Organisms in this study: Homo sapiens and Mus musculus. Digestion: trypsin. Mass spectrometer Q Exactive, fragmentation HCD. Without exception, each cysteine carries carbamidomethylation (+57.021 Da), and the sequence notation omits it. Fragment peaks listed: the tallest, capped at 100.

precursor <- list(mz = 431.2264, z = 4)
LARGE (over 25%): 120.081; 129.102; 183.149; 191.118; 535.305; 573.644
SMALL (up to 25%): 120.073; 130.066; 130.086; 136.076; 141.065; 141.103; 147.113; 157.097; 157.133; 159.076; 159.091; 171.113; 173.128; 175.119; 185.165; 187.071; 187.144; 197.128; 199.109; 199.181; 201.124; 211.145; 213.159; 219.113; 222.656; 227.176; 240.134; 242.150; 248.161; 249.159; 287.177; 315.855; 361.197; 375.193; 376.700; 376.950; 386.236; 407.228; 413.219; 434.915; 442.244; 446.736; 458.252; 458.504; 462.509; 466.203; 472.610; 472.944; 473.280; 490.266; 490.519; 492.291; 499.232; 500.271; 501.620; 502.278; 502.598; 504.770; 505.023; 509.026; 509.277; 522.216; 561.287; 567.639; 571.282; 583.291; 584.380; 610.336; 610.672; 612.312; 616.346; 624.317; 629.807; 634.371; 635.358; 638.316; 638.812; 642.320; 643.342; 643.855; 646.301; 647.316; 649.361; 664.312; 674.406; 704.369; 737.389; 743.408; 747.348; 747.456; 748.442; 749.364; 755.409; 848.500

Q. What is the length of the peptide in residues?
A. 15 residues.

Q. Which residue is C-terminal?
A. That is lysine (K).

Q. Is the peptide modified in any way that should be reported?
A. No modification to report.

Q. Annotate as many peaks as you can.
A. y1 = 147.113, y2 = 248.161, y4 = 442.244, y5 = 571.282, y6 = 642.320, y7 = 755.409, y8++ = 446.736, y10++ = 583.291, y11++ = 647.316, y13++++ = 376.700, b2 = 219.113, y1-H2O = 129.102, y1-NH3 = 130.086, y6-H2O = 624.317, y7-H2O = 737.389, y11-H2O++ = 638.316, y11-NH3++ = 638.812, a2 = 191.118, int(PLQC) = 499.232, immonium F = 120.081, y13++++ iso1 = 376.950

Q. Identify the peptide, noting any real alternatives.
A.
1. AFPLQCIHIAEGHTK	99%